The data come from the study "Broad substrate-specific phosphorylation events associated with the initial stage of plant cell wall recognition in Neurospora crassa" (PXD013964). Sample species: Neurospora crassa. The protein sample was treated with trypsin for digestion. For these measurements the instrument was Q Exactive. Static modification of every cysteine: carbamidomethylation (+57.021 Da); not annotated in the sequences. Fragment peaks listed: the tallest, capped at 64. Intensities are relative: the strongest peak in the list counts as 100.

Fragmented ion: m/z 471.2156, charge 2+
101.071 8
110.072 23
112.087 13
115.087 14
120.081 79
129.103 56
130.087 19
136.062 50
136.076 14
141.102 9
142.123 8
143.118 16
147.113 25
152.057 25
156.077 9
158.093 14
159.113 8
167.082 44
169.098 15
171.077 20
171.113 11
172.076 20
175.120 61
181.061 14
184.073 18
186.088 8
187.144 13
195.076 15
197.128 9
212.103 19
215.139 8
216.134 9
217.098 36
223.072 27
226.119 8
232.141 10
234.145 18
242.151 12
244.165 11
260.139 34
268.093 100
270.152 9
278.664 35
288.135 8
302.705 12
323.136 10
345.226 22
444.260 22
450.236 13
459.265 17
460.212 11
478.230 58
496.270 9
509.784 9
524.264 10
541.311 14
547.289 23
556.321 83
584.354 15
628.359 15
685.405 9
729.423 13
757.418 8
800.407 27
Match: AS[Phospho]FPNLGR (prob. 99%)
Calculated mass: 940.4168 Da
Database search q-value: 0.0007
Taxon: Neurospora crassa
Observed mass: 940.417 Da
Marked peaks:
112.087,imm(R-NH3)
120.081,imm(F)
158.093,y1-NH3
175.120,y1
232.141,y2
270.152,y5-NH3++
278.664,y5++
288.135,b3-H3PO4
345.226,y3
459.265,y4
556.321,y5